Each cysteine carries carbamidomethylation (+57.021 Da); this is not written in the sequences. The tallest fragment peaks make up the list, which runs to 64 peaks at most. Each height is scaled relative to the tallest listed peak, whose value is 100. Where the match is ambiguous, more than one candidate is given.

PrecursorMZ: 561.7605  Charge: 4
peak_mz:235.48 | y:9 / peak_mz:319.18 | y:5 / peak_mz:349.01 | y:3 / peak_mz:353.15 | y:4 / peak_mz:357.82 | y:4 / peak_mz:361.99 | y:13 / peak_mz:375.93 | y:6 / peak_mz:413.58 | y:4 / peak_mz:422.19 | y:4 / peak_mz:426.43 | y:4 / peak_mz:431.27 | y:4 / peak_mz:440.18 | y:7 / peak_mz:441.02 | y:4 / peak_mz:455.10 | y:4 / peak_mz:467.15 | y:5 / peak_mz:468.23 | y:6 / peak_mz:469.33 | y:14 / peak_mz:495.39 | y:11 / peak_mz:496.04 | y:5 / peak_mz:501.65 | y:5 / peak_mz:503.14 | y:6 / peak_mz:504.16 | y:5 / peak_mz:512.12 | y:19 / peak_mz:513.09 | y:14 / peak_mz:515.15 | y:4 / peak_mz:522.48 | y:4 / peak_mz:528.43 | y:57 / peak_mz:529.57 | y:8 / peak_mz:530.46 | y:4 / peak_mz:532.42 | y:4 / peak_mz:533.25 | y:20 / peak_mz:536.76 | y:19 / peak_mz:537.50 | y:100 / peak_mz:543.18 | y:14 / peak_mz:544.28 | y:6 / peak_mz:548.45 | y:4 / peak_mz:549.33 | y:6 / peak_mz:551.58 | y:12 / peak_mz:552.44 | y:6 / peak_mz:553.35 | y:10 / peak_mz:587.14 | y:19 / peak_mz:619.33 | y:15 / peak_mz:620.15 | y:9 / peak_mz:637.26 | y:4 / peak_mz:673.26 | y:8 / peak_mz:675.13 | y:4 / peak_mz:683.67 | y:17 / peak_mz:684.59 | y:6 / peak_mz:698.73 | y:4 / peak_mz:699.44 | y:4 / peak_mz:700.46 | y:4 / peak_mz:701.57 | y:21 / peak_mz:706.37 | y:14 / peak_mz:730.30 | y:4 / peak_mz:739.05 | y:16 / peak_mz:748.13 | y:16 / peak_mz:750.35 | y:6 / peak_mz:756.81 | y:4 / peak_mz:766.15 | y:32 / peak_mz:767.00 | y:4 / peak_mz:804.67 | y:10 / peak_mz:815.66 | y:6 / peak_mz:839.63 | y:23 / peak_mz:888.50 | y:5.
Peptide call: HKEELLENEDEQNS[Phospho]PPKK
Reliability: 99%
PTMs: phosphorylation on S14
Elemental formula: C91H147N26O38P
Calculated mass: 2243.0107 Da
Mass error: +1.0 ppm
Cleavages seen: 2 of 17
Residues whose order the peaks leave open: H1-L5, L6-S14, P15-K18
Annotated peaks:
- 235.48: y4^2
- 469.33: y4
- 536.76: y13^3
- 537.50: precursor-98^4
- 637.26: b5
- 683.67: y11^2 or b11^2
- 739.05: b12-18^2 or y12-18^2
- 748.13: b12^2 or y12^2
- 804.67: y13^2 or b13^2
- 839.63: b14-98^2

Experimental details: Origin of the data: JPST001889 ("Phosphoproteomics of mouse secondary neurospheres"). The sample material stems from Mus musculus. Experimental condition: material: secondary neurospheres (neural stem cells). The sample was digested using trypsin. Spectra were acquired on LTQ Orbitrap. MS2 resolution: low (0.5 m/z tolerance).